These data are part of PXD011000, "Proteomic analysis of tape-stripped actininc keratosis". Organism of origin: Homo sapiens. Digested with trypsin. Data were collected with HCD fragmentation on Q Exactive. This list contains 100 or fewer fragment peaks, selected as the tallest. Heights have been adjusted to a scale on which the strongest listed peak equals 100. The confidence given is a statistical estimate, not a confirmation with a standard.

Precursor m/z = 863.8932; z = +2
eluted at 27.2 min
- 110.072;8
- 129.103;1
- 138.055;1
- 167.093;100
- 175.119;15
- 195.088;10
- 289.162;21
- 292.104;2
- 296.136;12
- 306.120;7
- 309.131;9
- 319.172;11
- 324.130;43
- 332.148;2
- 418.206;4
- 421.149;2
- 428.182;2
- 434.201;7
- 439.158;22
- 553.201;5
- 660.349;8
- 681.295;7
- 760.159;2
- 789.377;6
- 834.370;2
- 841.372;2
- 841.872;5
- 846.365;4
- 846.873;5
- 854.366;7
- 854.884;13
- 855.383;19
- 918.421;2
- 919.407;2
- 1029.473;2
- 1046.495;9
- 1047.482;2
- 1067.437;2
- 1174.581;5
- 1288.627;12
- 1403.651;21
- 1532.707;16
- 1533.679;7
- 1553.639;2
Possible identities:
1. (cam)-HEDNKQEENKENR (toss-up, 55%)
2. H(cam)EDNKQEENKENR (long shot, 35%)
Species: Homo sapiens
Neutral mass: 1725.772 Da
Peak annotations (first sequence): a1 167.093; b2 324.130; b3 439.158; y11 1403.651; y2 289.162; p-NH3(2+) 855.383; y12 1532.707; y1 175.119; p-H2O(2+) 854.884; y10 1288.627; a2 296.136; b1 195.088; y8 1046.495; immonium H 110.072; y5 660.349; b2-H2O 306.120; b5 681.295; b4 553.201; y9 1174.581; y3 418.206; b8 1067.437; y7 918.421; b3-H2O 421.149